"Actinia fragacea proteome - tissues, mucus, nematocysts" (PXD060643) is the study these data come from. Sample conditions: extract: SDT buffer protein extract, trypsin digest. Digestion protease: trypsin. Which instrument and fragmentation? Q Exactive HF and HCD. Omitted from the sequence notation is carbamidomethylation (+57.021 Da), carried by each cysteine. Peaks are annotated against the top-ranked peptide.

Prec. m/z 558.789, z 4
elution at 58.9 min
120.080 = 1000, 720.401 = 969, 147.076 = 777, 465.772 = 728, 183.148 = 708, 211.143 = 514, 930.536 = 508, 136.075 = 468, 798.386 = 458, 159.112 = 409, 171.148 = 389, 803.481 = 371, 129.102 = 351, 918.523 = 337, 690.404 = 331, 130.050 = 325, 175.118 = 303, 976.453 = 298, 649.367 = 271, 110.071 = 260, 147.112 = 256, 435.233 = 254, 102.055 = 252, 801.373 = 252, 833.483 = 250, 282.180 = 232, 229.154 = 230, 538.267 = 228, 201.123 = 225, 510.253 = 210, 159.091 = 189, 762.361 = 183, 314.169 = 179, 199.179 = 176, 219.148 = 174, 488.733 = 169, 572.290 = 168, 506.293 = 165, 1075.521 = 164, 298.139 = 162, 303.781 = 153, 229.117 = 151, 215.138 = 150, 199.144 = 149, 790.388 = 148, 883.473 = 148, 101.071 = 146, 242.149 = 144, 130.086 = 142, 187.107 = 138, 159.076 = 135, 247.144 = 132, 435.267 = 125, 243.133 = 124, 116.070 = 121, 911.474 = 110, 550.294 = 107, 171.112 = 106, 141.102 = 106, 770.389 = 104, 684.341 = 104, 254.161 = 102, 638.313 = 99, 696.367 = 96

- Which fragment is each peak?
  175.118 y1 +R | 435.233 y3 +PY | 572.290 y4 +H | 790.388 y6 +AF | 976.453 y8 +GE | 488.733 y8++ | 1075.521 y9 +V | 538.267 y9++ | 254.161 b2 +RP | 684.341 b6 | 798.386 b7 +N | 911.474 b8 +I | 770.389 a7 | 883.473 a8 | 102.055 imm E | 110.071 imm H | 120.080 imm F | 136.075 imm Y

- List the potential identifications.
  #1 RPFPGENIFVVGEAFHPYR	0.99

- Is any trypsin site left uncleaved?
  The peptide contains none.

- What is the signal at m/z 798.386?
  You are looking at b7 at m/z 798.386, which corresponds to the first 7 residues (RPFPGEN), charge 1+.

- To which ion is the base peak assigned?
  m/z 120.080 is imm F: the immonium ion of phenylalanine.